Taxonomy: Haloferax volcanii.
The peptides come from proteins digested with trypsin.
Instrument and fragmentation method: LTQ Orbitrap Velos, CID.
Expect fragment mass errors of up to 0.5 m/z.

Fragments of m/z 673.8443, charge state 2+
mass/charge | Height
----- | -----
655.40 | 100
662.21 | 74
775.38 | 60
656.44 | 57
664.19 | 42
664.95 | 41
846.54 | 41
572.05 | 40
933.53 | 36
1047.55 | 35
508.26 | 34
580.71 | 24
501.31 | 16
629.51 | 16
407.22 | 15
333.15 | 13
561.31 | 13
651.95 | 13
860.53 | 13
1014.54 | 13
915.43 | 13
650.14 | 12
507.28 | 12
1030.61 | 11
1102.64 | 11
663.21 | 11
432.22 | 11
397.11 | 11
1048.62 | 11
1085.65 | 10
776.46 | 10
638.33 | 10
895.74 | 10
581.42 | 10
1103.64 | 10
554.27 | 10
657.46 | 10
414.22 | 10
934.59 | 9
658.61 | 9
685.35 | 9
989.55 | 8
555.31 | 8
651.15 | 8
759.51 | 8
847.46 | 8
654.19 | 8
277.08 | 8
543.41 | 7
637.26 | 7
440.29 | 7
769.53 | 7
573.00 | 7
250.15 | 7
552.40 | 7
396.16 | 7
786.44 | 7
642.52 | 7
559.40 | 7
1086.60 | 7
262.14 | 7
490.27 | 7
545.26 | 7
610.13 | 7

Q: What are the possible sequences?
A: ADINSAITEVADK, confident

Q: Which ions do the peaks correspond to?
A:
mz,ion
262.14,y_2
333.15,y_3
396.16,b_4-H2O
397.11,b_4-NH3
414.22,b_4
432.22,y_4
501.31,b_5
554.27,b_6-H2O
561.31,y_5
629.51,y_12-H2O++
638.33,y_12++
662.21,y_6
663.21,y_6 M+1
685.35,b_7
769.53,b_8-NH3
775.38,y_7
776.46,y_7 M+1
786.44,b_8
846.54,y_8
847.46,y_8 M+1
915.43,b_9
933.53,y_9
934.59,y_9 M+1
1014.54,b_10
1047.55,y_10
1048.62,y_10 M+1
1085.65,b_11
1086.60,b_11 M+1

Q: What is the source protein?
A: CBS domain-containing protein (FQA18_03875, A0A558GDP7), residues 282 to 294 (not unique: other genes encoding it, 1).